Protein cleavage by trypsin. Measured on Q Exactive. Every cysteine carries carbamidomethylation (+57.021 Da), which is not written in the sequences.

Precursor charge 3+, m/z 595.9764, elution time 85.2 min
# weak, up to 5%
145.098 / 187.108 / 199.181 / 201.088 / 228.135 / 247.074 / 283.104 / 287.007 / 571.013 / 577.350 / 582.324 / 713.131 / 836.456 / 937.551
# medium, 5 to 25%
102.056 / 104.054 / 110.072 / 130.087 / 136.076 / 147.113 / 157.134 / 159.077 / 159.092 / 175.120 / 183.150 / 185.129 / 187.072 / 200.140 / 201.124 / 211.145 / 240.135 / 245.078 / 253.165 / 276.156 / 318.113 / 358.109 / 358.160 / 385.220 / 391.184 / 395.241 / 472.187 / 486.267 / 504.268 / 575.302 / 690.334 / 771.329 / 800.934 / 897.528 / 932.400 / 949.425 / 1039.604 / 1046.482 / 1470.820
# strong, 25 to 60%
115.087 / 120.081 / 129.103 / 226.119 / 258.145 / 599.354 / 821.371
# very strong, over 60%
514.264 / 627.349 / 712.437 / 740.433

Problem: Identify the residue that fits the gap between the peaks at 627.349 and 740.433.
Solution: The residue mass of leucine or isoleucine (L/I) is 113.084, which matches the gap of 113.084.

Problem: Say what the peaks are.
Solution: y1 (147.11), y2 (276.16), y3 (391.18), y4 (504.27), y5 (575.30), y6 (690.33), y7 (821.37), y8 (949.43), y9 (1046.48), b3 (385.22), b4 (514.26), b5 (627.35), b6 (740.43), y1-H2O (129.10), y1-NH3 (130.09), y2-H2O (258.15), y8-NH3 (932.40), b2-NH3 (253.17), a4 (486.27), a5 (599.35), a6 (712.44), int AL-CO (157.13), int DA-CO (159.08), int LP-CO (183.15), int AL (185.13), int DA (187.07), int LP (211.15), int PQ (226.12), int DE (245.08), int MD (247.07), int MDA (318.11), int DEL (358.16), int PQMD (472.19), imm(E) (102.06), imm(M) (104.05)

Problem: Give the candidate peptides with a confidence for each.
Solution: IRDELLPQMDALDEK (secure, 99%)

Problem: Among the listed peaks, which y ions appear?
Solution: y1, y2, y3, y4, y5, y6, y7, y8 and y9.

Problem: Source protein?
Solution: Lysine--tRNA ligase (lysS, A0AA87TFK7, Treponema medium), residues 463 to 477.

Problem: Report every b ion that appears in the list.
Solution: b3, b4, b5 and b6.